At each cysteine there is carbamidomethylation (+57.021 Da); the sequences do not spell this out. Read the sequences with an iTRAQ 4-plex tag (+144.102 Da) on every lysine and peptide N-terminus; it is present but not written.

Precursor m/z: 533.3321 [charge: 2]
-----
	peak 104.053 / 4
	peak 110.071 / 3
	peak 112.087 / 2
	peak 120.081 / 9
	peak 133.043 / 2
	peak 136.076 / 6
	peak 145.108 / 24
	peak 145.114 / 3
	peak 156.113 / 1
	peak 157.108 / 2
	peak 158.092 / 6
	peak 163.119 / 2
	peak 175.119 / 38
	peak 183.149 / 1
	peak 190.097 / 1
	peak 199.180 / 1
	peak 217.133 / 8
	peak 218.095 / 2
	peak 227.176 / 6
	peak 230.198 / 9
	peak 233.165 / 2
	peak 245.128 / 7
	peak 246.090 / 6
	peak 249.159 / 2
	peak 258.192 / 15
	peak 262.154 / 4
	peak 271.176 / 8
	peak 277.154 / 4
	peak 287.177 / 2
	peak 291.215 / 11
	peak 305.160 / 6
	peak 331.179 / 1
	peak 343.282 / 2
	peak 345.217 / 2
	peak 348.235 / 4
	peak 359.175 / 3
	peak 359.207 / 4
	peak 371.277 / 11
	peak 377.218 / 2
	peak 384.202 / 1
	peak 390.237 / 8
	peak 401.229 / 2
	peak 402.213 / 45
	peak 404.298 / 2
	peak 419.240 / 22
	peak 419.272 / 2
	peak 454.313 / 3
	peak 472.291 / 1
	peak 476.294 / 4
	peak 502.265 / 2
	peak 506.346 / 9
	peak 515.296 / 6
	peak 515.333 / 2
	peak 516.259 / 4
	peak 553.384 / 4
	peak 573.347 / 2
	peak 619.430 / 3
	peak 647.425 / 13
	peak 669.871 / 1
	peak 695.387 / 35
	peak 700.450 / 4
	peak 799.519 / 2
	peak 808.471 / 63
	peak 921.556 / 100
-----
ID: LLYLPFR, 70%
Observed mass: 1064.650 Da
Fragment ions: 112.087 -> immonium R-NH3, 120.081 -> immonium F, 136.076 -> immonium Y, 145.108 -> cleaved tag, 157.108 -> y1-H2O, 158.092 -> y1-NH3, 175.119 -> y1, 217.133 -> int(PF-CO), 230.198 -> a1, 245.128 -> int(PF), 249.159 -> int(LY-CO), 258.192 -> b1, 277.154 -> int(LY), 305.160 -> y2-NH3, 343.282 -> a2, 371.277 -> b2, 390.237 -> int(LYL), 401.229 -> y3-H2O, 402.213 -> y3-NH3, 419.240 -> y3, 506.346 -> a3, 515.296 -> y4-NH3, 619.430 -> a4, 647.425 -> b4, 695.387 -> y5, 808.471 -> y6

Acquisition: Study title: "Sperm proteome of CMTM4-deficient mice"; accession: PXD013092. The specimen is from Mus musculus. Experimental condition: material: sperm; itraq mix: Cmtm4 knockout and wild type. Proteolytic enzyme: trypsin. Acquisition was done on Q Exactive.